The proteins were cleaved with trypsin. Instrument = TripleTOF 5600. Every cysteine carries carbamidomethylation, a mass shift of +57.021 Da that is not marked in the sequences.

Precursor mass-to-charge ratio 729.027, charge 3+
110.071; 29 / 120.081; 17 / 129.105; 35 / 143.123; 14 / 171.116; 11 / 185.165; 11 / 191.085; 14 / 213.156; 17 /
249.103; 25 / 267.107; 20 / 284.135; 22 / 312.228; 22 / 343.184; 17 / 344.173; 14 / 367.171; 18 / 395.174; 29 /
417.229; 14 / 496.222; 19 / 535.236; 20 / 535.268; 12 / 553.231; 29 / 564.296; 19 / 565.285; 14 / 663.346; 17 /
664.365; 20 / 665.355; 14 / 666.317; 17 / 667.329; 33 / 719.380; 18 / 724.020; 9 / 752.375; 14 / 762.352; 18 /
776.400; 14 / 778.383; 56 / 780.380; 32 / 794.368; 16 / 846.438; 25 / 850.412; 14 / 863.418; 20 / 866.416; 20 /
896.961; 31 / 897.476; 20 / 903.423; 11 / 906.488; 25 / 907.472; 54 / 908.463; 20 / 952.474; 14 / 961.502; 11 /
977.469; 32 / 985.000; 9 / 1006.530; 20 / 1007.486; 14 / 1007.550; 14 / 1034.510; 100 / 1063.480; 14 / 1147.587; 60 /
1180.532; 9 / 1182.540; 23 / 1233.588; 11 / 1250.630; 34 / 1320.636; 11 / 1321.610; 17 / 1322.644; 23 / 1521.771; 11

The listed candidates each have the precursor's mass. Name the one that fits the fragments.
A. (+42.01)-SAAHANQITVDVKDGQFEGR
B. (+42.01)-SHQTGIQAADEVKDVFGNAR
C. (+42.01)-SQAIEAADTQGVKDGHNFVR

B
Looking at matched b and y ions, we get 1 for A, 12 for B and 0 for C.

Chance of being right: 99%
Assignments: {"imm. H": 110.071, "imm. F": 120.081, "b2-H2O": 249.103, "b2": 267.107, "a3": 367.171, "b3": 395.174, "b4": 496.222, "b5-H2O": 535.236, "b5": 553.231, "y5": 564.296, "y6": 663.346, "b6": 666.317, "y7": 778.383, "b7": 794.368, "y8": 906.488, "b11": 1180.532, "y12": 1320.636}